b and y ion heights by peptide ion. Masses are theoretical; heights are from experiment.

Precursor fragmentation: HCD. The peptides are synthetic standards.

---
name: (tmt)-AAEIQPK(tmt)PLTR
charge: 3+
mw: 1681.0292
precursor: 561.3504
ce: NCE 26
mz_values: [175.1190,276.1666,301.2073,372.2444,470.8107,486.3035,501.2870,534.8400,591.3820,598.8738,614.3711,691.4219,703.9422,742.4297,754.4661,940.6141]
intensity_values: [43,7,11,7,46,23,72,15,93,100,33,30,18,20,71,28]
annotation: ["y1","y2","b1","b2","y6²⁺","y4","b3","y7²⁺","y8²⁺","b7²⁺","b4","y10²⁺","b9²⁺","b5","b10²⁺","y6"]

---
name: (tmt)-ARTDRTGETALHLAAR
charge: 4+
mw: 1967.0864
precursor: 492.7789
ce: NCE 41
mz_values: [175.1190,229.1579,246.1561,277.1662,284.1717,301.2073,317.1932,337.1952,340.7137,372.8701,406.5527,415.2457,426.7561,430.2773,467.9264,494.2803,513.6127,551.3074,558.8016,567.3362,570.3120,609.3254,644.8440,648.3625,673.3831,680.4202,701.3860,751.4573,769.9155,829.4842,852.5050]
intensity_values: [53,2,8,1,40,3,59,10,3,6,10,6,1,100,9,2,3,3,10,37,2,18,46,2,7,6,28,2,3,4,1]
annotation: ["y1","b2²⁺","y2","b5³⁺","y5²⁺","b1","y3","b4²⁺","y6²⁺","b8³⁺","b9³⁺","b5²⁺","y8²⁺","y4","b11³⁺","b7²⁺","b12³⁺","b13³⁺","b8²⁺","y5","y11²⁺","b9²⁺","b10²⁺","y12²⁺","b4","y6","b11²⁺","y7","b12²⁺","b5","y8"]

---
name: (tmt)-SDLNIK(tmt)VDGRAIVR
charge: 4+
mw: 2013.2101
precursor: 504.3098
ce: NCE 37
mz_values: [175.1190,336.2192,387.2714,432.2292,458.3085,519.6436,528.3367,545.3132,565.3527,581.0173,614.0400,614.8869,659.3562,672.4004]
intensity_values: [7,100,1,7,4,2,7,2,5,2,4,1,4,38]
annotation: ["y1","y6²⁺","y3","b2","y4","b10³⁺","y12³⁺","b3","b6²⁺","b12³⁺","b13³⁺","b7²⁺","b4","b8²⁺"]

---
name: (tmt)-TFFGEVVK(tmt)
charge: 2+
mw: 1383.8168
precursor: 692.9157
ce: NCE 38
mz_values: [331.2179,376.2757,475.3441,478.2863,574.4125,625.3547,682.3762,703.4551,760.4766,811.4188,907.5450,910.4872,1009.5556,1054.6134]
intensity_values: [22,100,15,77,9,9,4,4,12,17,50,12,37,7]
annotation: ["b1","y1","y2","b2","y3","b3","b4","y4","y5","b5","y6","b6","b7","y7"]

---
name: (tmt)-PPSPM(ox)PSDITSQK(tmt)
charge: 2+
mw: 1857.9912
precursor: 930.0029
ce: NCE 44
mz_values: [327.2230,376.2757,424.2757,504.3343,511.3078,591.3663,608.3605,692.4140,805.4981,920.5250,1007.5571,1104.6099]
intensity_values: [24,100,8,44,74,72,4,64,40,15,4,31]
annotation: ["b1","y1","b2","y2","b3","y3","b4","y4","y5","y6","y7","y8"]

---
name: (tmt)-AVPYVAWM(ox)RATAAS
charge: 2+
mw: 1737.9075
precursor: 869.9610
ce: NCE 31
mz_values: [301.2073,400.2757,497.3285,576.3100,660.3918,746.4026,759.4603,781.9212,830.4974,909.4247,980.4619,1016.5767,1079.5303,1339.6464,1438.7147]
intensity_values: [54,100,1,2,6,2,8,3,10,1,2,3,1,11,1]
annotation: ["b1","b2","b3","y6","b4","b11²⁺","b5","b12²⁺","b6","y8","y9","b7","y10","y12","y13"]

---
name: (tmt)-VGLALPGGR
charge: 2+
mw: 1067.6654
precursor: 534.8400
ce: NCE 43
mz_values: [175.1190,232.1404,289.1619,329.2386,342.2136,386.2146,386.2601,499.3441,570.3813,683.4653,740.4413,837.5396]
intensity_values: [56,7,5,39,3,61,34,57,100,31,40,2]
annotation: ["y1","y2","y3","b1","y7²⁺","y4","b2","b3","b4","b5","y8","b7"]